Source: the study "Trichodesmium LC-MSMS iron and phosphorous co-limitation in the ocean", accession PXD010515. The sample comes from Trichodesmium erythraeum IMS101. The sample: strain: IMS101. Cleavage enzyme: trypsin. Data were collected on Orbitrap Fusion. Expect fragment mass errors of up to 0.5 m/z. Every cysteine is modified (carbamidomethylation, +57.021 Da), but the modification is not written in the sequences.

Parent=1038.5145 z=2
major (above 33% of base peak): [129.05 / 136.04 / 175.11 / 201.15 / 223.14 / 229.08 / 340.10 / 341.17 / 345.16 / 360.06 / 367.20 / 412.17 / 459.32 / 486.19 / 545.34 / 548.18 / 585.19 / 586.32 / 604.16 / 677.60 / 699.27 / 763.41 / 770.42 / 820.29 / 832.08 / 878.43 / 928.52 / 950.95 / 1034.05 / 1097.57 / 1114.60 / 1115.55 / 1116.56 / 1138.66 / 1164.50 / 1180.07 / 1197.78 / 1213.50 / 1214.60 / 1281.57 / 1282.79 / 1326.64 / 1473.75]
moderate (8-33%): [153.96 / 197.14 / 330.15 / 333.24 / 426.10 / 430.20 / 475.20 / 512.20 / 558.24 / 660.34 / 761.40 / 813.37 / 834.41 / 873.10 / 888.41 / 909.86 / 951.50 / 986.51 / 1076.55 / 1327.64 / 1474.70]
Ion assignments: y10 at 1114.60; y12 at 1326.64; y5 at 545.34; y3 at 345.16; b6-18 at 585.19; y11 at 1213.50; y13 at 1473.75; y10 iso1 at 1115.55; y1 at 175.11; y12 iso1 at 1327.64; y13 iso1 at 1474.70; y16^2+ at 873.10; y9 at 986.51
Rank 1: EDSEAAFLVQAQLEAEGIR
Confidence: confident, 99%
Modified residues: none | Chemical formula: C89H142N24O33 | Precursor mass error: -1.3 ppm | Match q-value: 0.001 | Protein: Pyridine nucleotide-disulphide oxidoreductase dimerisation region (Tery_1612, Q115D3) | Organism: Trichodesmium erythraeum | Neutral mass: 2075.014 Da